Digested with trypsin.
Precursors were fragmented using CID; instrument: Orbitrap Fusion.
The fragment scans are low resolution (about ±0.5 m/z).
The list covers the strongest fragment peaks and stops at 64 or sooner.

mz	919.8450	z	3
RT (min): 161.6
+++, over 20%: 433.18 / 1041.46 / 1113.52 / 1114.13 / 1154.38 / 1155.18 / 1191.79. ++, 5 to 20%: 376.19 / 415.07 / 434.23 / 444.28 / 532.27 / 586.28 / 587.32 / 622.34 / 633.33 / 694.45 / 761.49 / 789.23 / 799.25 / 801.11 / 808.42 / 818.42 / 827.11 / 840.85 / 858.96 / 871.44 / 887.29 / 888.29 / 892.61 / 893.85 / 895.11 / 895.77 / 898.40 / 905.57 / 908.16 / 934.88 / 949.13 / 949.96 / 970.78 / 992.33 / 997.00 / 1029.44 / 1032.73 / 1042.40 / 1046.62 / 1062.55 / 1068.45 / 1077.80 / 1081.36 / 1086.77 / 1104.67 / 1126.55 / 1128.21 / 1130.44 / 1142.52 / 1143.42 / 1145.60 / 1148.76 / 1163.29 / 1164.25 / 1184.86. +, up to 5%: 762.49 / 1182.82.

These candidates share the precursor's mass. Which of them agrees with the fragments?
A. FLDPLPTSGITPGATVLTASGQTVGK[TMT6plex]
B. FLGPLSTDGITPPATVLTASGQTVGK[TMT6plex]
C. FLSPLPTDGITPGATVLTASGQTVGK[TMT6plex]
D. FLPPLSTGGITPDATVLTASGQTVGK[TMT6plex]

A (FLDPLPTSGITPGATVLTASGQTVGK[TMT6plex]). Series b and y, matched ions: 16 for A, 10 for B, 13 for C and 10 for D.

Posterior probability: 99%
Matched peaks:
- y(1), 376.19
- y(2), 433.18
- y(3), 532.27
- y(4), 633.33
- y(5), 761.49
- y(6), 818.42
- y(7), 905.57
- y(15)++, 808.42
- y(16)++, 858.96
- y(21)++, 1086.77
- b(5), 586.28
- b(8), 871.44
- b(10), 1041.46
- b(11), 1142.52
- b(17)++, 840.85
- b(20)++, 970.78
- b(23)++, 1113.52
- b(24)++, 1163.29
- b(24)-H2O++, 1154.38
- y(23)++ or b(25)++, 1191.79
- y(2) M+1, 434.23
- b(5) M+1, 587.32
- b(10) M+1, 1042.40
- b(11) M+1, 1143.42